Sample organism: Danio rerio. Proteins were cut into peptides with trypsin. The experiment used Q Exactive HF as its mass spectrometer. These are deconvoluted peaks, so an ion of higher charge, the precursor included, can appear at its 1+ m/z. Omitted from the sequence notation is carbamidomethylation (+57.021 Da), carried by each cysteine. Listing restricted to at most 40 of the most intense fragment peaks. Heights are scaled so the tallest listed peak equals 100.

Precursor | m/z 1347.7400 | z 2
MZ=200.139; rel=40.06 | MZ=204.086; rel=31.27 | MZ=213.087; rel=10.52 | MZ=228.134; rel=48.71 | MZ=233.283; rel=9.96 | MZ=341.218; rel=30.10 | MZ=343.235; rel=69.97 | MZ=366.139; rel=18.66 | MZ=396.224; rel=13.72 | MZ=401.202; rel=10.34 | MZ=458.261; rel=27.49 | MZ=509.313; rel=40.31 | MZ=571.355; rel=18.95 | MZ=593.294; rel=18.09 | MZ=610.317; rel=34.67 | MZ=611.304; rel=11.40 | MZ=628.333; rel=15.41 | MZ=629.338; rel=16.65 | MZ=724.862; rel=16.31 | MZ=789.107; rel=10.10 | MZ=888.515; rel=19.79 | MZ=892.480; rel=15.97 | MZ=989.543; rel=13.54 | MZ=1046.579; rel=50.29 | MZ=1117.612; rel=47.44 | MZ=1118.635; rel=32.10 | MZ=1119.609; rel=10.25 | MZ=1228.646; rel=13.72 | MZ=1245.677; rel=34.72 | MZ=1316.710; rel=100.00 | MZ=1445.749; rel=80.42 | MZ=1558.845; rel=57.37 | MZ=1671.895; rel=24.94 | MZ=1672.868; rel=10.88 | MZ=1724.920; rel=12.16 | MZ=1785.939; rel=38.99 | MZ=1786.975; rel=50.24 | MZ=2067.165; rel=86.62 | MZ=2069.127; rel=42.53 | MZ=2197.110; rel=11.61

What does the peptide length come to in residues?
Number of residues: 26.

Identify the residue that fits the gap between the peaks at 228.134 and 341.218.
Measured gap 113.084 versus residue mass 113.084: a match to leucine or isoleucine (L/I).

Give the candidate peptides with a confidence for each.
NLLGTEPALNLLEAQAGTGFIIDPVK
Match probability: 0.99

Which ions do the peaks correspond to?
343.24	y(3)
458.26	y(4)
571.36	y(5)
888.52	y(8)
1046.58	y(10)
1117.61	y(11)
1245.68	y(12)
1316.71	y(13)
1445.75	y(14)
1558.85	y(15)
1785.94	y(17)
2067.17	y(20)
228.13	b(2)
341.22	b(3)
628.33	b(6)
1228.65	y(12)-NH3
610.32	b(6)-H2O
611.30	b(6)-NH3
892.48	b(9)-NH3
1118.64	b(11)-H2O
1119.61	b(11)-NH3
200.14	a(2)
213.09	DP internal
396.22	PALN internal
401.20	LGTE internal